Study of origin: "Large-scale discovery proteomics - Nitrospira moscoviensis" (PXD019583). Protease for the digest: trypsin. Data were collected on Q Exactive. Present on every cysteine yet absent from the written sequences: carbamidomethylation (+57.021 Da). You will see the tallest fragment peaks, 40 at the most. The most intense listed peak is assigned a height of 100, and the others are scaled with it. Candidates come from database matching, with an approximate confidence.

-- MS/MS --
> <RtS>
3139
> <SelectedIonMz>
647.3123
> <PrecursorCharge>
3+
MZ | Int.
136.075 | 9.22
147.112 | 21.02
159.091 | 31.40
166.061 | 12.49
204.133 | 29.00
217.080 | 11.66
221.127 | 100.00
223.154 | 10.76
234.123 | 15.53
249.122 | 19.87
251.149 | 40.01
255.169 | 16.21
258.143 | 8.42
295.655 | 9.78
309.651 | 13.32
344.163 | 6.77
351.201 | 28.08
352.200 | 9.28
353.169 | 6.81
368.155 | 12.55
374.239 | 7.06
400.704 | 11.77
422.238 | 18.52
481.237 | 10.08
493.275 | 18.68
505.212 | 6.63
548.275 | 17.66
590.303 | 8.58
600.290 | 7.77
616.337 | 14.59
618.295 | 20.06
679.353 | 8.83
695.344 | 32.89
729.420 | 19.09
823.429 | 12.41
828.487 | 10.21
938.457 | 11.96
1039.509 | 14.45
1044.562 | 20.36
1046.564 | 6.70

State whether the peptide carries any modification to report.
No reportable modification.

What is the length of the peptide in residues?
17 residues.

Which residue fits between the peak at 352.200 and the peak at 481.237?
The two peaks differ by 129.037; this matches glutamate (E), residue mass 129.043.

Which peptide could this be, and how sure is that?
1) LHTEHLSAEENWAAFGK	99%

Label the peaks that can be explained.
147.11 y1
204.13 y2
351.20 y3
422.24 y4
493.28 y5
679.35 y6
251.15 b2
352.20 b3
481.24 b4
618.30 b5
309.65 b5(2+)
600.29 b5-18
400.70 b7-18(2+)
223.15 a2
590.30 a5
368.16 int(HTE)
505.21 int(HTEH)
159.09 immonium W
Another precursor seems to contribute: TFSEVLNQVQK, charge 2, m/z 646.84; its peaks: b2 249.12, y3 374.24, y5 616.34, y6 729.42, y7 828.49, y9 1044.56